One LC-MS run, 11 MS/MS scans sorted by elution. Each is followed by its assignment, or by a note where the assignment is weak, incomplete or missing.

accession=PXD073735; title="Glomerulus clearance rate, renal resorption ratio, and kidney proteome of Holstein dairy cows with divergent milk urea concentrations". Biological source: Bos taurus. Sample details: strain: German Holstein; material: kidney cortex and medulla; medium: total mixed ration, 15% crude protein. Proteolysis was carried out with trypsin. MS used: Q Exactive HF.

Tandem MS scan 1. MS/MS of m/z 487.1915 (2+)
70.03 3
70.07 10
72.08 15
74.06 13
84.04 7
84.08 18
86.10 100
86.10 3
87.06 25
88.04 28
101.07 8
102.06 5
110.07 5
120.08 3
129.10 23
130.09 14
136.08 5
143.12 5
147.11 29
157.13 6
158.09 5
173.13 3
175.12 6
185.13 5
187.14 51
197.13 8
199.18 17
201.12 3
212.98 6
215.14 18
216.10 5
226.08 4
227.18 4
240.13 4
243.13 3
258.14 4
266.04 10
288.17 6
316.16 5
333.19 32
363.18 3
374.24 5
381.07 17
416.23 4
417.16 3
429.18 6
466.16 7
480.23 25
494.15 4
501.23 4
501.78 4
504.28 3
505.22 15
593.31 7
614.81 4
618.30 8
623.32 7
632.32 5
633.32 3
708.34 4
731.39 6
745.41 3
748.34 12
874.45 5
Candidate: NC(triox)DLM(ox)WK
Conf.: 0.90
Runners-up: none
PTMs: trioxidation on C2 and oxidation on M5
Share of listed intensity explained: 51%
Protein: Dihydropteridine reductase (QDPR, Q3T0Z7)
Taxon: Bos taurus
Annotation: 147.11 [y1 +K], 333.19 [y2 +W], 480.23 [y3 +M(ox)], 593.31 [y4 +L], 708.34 [y5 +D], 266.04 [b2 +NC(triox)], 381.07 [b3 +D], 494.15 [b4 +L], 129.10 [y1-H2O], 130.09 [y1-NH3], 316.16 [y2-NH3], 416.23 [y3-CH4SO], 87.06 [a1], 466.16 [a4], 84.08 [imm. K-NH3], 86.10 [imm. L/I], 88.04 [imm. D]

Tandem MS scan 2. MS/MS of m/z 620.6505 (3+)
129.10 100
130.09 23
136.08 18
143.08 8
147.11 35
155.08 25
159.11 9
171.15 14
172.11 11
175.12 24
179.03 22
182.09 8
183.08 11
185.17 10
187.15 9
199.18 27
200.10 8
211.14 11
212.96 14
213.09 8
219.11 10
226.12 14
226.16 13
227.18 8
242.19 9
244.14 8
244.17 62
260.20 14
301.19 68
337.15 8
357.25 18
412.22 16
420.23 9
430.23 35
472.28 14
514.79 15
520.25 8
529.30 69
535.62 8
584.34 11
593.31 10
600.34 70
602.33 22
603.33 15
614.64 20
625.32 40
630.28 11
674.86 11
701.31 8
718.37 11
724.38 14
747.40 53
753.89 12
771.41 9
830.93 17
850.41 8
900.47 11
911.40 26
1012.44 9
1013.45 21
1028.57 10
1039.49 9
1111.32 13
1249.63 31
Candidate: QAGPASVPLKSE(me)EEFEK
Conf.: 0.20
Runners-up: QAGPASVPLKSEE(me)EFEK 0.20; QAGPASVPLKSEEE(me)FEK 0.20; QAGPASVPLKSEEEFE(me)K 0.20
Positional isomers that this scan does not fully resolve.
Protein: Protein disulfide-isomerase A3 (PDIA3, P38657)
Taxon: Bos taurus
Annotation (top candidate): 147.11 [y1 +K], 911.40 [y7], 1039.49 [y8 +K], 520.25 [y8^2+], 1249.63 [y10 +PL], 625.32 [y10^2+], 674.86 [y11^2+ +V], 718.37 [y12^2+ +S], 753.89 [y13^2+ +A], 830.93 [y15^2+ +GP], 200.10 [b2 +QA], 129.10 [y1-H2O], 130.09 [y1-NH3], 182.09 [b2-H2O], 183.08 [b2-NH3], 337.15 [b4-NH3], 593.31 [b7-H2O], 172.11 [a2], 614.64 [p-H2O^3+], 226.12 [int. AGP], 472.28 [int. LKSE(me)]

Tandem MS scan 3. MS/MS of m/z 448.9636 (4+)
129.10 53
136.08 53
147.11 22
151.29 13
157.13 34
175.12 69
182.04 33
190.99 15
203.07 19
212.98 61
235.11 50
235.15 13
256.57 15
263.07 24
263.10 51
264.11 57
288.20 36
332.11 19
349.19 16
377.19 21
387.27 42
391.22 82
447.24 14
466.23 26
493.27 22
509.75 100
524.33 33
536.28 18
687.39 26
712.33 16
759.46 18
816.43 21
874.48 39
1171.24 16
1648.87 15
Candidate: DM(ox)LGGNGISDEYHVIR picked at isotope +1
Conf.: 0.90
Runners-up: DM(ox)LGGN(deam)GISDEYHVIR 0.05
Either deamidation, or the instrument picked a heavier isotope.
PTMs: oxidation on M2
Share of listed intensity explained: 39%
Protein: Glutaryl-CoA dehydrogenase, mitochondrial (GCDH, Q2KHZ9)
Taxon: Bos taurus
Annotation (top candidate): 175.12 [y1 +R], 288.20 [y2 +I], 387.27 [y3 +V], 524.33 [y4 +H], 687.39 [y5 +Y], 816.43 [y6 +E], 466.23 [y7^2+ +D], 509.75 [y8^2+ +S], 263.07 [b2 +DM(ox)], 332.11 [int. SDE], 136.08 [imm. Y]

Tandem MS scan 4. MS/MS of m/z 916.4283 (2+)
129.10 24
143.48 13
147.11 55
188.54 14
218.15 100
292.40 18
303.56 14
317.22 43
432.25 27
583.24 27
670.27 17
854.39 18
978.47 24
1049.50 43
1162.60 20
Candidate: AAAGDLGGDHLALSC(triox)DVAK
Conf.: 0.40
Runners-up: none
Annotation: 147.11 [y1 +K], 218.15 [y2 +A], 317.22 [y3 +V], 432.25 [y4 +D], 583.24 [y5 +C(triox)], 670.27 [y6 +S], 854.39 [y8 +AL], 978.47 [b11], 1049.50 [b12 +A], 1162.60 [b13 +L], 129.10 [y1-H2O]

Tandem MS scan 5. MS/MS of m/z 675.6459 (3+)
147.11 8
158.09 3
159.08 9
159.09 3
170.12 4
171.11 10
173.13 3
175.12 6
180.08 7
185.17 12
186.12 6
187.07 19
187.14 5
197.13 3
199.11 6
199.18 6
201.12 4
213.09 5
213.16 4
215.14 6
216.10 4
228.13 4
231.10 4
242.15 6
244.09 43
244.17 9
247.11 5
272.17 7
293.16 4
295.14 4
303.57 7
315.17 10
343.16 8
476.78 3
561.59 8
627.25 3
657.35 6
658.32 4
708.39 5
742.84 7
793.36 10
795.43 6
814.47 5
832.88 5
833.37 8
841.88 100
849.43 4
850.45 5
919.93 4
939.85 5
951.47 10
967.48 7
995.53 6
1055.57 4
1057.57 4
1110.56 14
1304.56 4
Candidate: DAGVPTYM(diox)YEFQYRPR
Conf.: 0.35
Runners-up: none
Annotation: 175.12 [y1 +R], 272.17 [y2 +P], 742.84 [y10^2+], 793.36 [y11^2+ +T], 841.88 [y12^2+ +P], 919.93 [y14^2+ +GV], 187.07 [b2 +DA], 244.09 [b3 +G], 343.16 [b4 +V], 158.09 [y1-NH3], 1304.56 [y9-NH3], 832.88 [y12-H2O^2+], 833.37 [y12-NH3^2+], 159.08 [a2], 216.10 [a3], 315.17 [a4], 171.11 [int. PT-CO], 197.13 [int. VP], 199.11 [int. PT], 228.13 [int. AGV]

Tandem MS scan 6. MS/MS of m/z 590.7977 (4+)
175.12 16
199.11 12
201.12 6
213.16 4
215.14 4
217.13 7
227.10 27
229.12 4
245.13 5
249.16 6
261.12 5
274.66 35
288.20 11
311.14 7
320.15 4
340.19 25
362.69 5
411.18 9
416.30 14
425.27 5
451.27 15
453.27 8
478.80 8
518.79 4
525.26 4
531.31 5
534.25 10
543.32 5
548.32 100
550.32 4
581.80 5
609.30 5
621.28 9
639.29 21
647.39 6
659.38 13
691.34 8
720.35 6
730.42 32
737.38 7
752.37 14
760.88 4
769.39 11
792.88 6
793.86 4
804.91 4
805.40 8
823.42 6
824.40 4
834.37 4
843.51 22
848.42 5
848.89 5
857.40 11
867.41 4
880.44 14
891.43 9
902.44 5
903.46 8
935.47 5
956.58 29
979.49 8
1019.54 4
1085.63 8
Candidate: W(ox)AHLDIAGVM(ox)TNKDEVPYLR
Conf.: 0.70
Runners-up: WAH(ox)LDIAGVM(ox)TNKDEVPYLR 0.05
Positional isomers that this scan does not fully resolve.
Annotation (top candidate): 175.12 [y1 +R], 288.20 [y2 +L], 451.27 [y3 +Y], 548.32 [y4 +P], 274.66 [y4^2+], 647.39 [y5 +V], 1019.54 [y8 +KDE], 691.34 [y11^2+ +M(ox)TN], 769.39 [y13^2+ +GV], 804.91 [y14^2+ +A], 411.18 [b3 +W(ox)AH], 639.29 [b5 +LD], 320.15 [b5^2+], 752.37 [b6 +I], 880.44 [b8 +AG], 979.49 [b9 +V], 792.88 [b14^2+], 857.40 [b15^2+ +E], 609.30 [y10-NH3^2+], 737.38 [y13-CH4SO^2+], 760.88 [y13-NH3^2+], 621.28 [b5-H2O], 311.14 [b5-H2O^2+], 805.40 [b7-H2O], 848.89 [b15-NH3^2+], 201.12 [int. LD-CO], 229.12 [int. LD], 261.12 [int. PY]

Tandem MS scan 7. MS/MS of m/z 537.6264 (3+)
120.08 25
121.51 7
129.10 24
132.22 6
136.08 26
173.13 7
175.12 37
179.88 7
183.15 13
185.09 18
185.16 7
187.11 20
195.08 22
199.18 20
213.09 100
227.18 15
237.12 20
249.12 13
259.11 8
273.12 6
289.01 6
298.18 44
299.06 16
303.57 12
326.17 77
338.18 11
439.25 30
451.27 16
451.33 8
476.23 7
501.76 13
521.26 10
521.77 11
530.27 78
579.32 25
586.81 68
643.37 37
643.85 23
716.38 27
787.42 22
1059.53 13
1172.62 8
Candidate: (fo)-SPILLGSQAHQIYR
Conf.: 0.90
Runners-up: none
PTMs: formylation on the N-terminus
Share of listed intensity explained: 72%
Protein: 3-hydroxyisobutyrate dehydrogenase, mitochondrial (HIBADH, Q2HJD7)
Taxon: Bos taurus
Annotation: 175.12 [y1 +R], 338.18 [y2 +Y], 451.27 [y3 +I], 579.32 [y4 +Q], 716.38 [y5 +H], 787.42 [y6 +A], 501.76 [y8^2+ +SQ], 1059.53 [y9 +G], 530.27 [y9^2+], 1172.62 [y10 +L], 586.81 [y10^2+], 213.09 [b2 +(fo)-SP], 326.17 [b3 +I], 439.25 [b4 +L], 521.26 [y9-H2O^2+], 195.08 [b2-H2O], 185.09 [a2], 298.18 [a3], 199.18 [int. IL-CO], 227.18 [int. IL], 273.12 [int. GSQ], 136.08 [imm. Y], 521.77 [y9-H2O^2+ isotope]

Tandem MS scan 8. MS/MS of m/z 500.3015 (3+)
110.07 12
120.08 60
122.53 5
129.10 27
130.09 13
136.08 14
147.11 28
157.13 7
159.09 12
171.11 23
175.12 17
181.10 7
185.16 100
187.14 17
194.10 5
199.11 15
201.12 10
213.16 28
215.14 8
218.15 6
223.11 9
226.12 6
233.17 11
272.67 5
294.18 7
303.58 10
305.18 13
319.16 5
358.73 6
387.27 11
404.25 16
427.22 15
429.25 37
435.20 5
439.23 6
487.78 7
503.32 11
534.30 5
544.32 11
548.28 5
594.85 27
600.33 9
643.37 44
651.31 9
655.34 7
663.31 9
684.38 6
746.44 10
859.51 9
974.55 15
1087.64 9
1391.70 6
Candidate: LVPTLDLDKVVSAK picked at isotope +1
Conf.: 0.99
Runners-up: none
PTMs: none
Share of listed intensity explained: 64%
Protein: Ubiquitin-like modifier-activating enzyme ATG7 (ATG7, A0AAA9T663)
Taxon: Bos taurus
Annotation: 147.11 [y1 +K], 218.15 [y2 +A], 305.18 [y3 +S], 404.25 [y4 +V], 503.32 [y5 +V], 746.44 [y7 +DK], 974.55 [y9 +DL], 487.78 [y9^2+], 1087.64 [y10 +L], 544.32 [y10^2+], 594.85 [y11^2+ +T], 643.37 [y12^2+ +P], 429.25 [y12^3+], 213.16 [b2 +LV], 129.10 [y1-H2O], 130.09 [y1-NH3], 201.12 [y2-NH3], 185.16 [a2], 171.11 [int. PT-CO], 181.10 [int. PT-H2O], 187.14 [int. TL-CO], 199.11 [int. PT], 215.14 [int. TL], 427.22 [int. PTLD]

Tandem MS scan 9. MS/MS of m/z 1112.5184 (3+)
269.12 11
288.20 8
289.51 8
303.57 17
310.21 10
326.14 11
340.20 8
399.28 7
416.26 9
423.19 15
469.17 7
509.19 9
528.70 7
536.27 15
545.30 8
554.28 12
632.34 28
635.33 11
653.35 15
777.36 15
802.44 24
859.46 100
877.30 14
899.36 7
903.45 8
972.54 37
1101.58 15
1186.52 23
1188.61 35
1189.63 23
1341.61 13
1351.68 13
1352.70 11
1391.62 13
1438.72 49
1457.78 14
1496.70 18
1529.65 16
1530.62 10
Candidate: EVDPLVYN(deam)MSHEDPGNVSYSEIGGLSEQIR
Conf.: 0.55
Runners-up: EVDPLVYNMSHEDPGNVSYSEIGGLSEQIR picked at isotope +1 0.20; EVDPLVYNMSHEDPGN(deam)VSYSEIGGLSEQIR 0.10
Protein: 26S proteasome regulatory subunit 10B (PSMC6, Q2KIW6)
Taxon: Bos taurus
Annotation (top candidate): 288.20 [y2 +IR], 416.26 [y3 +Q], 545.30 [y4 +E], 632.34 [y5 +S], 802.44 [y7 +GL], 859.46 [y8 +G], 972.54 [y9 +I], 1101.58 [y10 +E], 1188.61 [y11 +S], 1351.68 [y12 +Y], 1438.72 [y13 +S], 903.45 [y17^2+], 1391.62 [y25^2+], 1496.70 [y27^2+ +PL], 554.28 [b5], 653.35 [b6 +V], 1530.62 [b13], 326.14 [b3-H2O], 423.19 [b4-H2O], 536.27 [b5-H2O], 635.33 [b6-H2O], 269.12 [int. PGN], 310.21 [int. PLV], 469.17 [int. SHED]

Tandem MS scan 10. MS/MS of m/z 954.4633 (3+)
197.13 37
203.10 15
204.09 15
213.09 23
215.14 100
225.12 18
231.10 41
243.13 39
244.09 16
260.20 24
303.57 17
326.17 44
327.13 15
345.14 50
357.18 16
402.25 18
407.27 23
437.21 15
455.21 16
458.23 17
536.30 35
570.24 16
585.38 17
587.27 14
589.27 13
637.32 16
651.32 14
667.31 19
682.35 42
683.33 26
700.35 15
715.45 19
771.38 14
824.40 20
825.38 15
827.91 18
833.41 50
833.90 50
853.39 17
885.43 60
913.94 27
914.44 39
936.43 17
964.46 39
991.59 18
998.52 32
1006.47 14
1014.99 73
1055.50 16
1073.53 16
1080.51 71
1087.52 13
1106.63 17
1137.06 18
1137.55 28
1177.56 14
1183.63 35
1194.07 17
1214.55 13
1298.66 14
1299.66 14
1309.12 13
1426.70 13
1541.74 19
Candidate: EITENLMTTGDLDQDGKISFDEFIK picked at isotope +2
Conf.: 0.99
Runners-up: none
PTMs: none
Share of listed intensity explained: 70%
Protein: Lymphocyte cytosolic protein 1 (LCP1, A0A3Q1LSN0)
Taxon: Bos taurus
Annotation: 260.20 [y2 +IK], 407.27 [y3 +F], 536.30 [y4 +E], 651.32 [y5 +D], 326.17 [y5^2+], 885.43 [y7 +SF], 998.52 [y8 +I], 1183.63 [y10 +GK], 1298.66 [y11 +D], 1426.70 [y12 +Q], 1541.74 [y13 +D], 771.38 [y13^2+], 827.91 [y14^2+ +L], 913.94 [y16^2+ +GD], 964.46 [y17^2+ +T], 1014.99 [y18^2+ +T], 1080.51 [y19^2+ +M], 1137.06 [y20^2+ +L], 1194.07 [y21^2+ +N], 1309.12 [y23^2+ +TE], 243.13 [b2 +EI], 587.27 [b5 +TEN], 700.35 [b6 +L], 1006.47 [y18-NH3^2+], 225.12 [b2-H2O], 455.21 [b4-H2O], 570.24 [b5-NH3], 682.35 [b6-H2O], 683.33 [b6-NH3], 215.14 [a2], 203.10 [int. TT], 213.09 [int. TE-H2O], 231.10 [int. TE], 244.09 [int. EN], 327.13 [int. TEN-H2O], 345.14 [int. TEN], 357.18 [int. ENL], 458.23 [int. ITEN], 914.44 [y16^2+ isotope], 1299.66 [y11 isotope]

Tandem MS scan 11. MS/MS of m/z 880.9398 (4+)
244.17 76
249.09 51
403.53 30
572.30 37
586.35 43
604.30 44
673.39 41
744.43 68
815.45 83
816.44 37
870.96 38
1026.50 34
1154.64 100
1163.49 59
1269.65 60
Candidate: TM(ox)IELSDNENPWTIFLETVDPELAASGATLPK picked at isotope +2
Conf.: 0.90
Runners-up: none
PTMs: oxidation on M2
Share of listed intensity explained: 78%
Protein: Ubiquitin carboxyl-terminal hydrolase 7 (USP7, A0AAA9RSD8)
Taxon: Bos taurus
Annotation: 244.17 [y2 +PK], 586.35 [y6], 673.39 [y7 +S], 744.43 [y8 +A], 815.45 [y9 +A], 1154.64 [y12 +PEL], 1269.65 [y13 +D], 249.09 [b2 +TM(ox)], 604.30 [b5 +IEL], 1163.49 [b10]